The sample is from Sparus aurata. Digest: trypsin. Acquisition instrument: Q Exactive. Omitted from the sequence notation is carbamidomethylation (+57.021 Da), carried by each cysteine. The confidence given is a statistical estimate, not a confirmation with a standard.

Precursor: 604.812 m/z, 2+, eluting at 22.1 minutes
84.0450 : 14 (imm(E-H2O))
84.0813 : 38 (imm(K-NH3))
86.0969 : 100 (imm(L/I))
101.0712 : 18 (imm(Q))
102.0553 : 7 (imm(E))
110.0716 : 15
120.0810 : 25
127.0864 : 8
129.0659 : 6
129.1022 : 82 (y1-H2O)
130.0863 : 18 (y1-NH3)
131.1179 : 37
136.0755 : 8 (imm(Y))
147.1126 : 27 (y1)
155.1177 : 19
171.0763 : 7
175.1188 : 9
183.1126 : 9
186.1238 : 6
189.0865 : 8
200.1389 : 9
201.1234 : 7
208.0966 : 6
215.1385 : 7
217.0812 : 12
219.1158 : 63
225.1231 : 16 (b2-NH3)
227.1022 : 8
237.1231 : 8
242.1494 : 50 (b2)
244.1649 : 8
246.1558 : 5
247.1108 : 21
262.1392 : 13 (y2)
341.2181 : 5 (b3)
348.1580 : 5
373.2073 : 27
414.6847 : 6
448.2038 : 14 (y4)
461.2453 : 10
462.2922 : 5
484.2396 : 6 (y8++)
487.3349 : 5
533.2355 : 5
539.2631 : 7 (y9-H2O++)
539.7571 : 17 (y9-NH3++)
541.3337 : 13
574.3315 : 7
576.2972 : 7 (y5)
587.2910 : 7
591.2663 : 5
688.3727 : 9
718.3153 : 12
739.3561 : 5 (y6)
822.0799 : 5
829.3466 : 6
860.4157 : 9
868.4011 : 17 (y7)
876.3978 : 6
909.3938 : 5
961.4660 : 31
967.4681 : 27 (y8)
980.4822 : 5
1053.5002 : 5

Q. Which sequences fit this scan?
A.
* IQVEYKGEDK	0.99

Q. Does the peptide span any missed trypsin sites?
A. 1; cleavage was missed after K6.

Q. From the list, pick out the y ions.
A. y1, y2, y4, y5, y6, y7 and y8.

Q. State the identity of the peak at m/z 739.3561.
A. You are looking at y6 at m/z 739.3561, which corresponds to the last 6 residues (YKGEDK), charge 1+.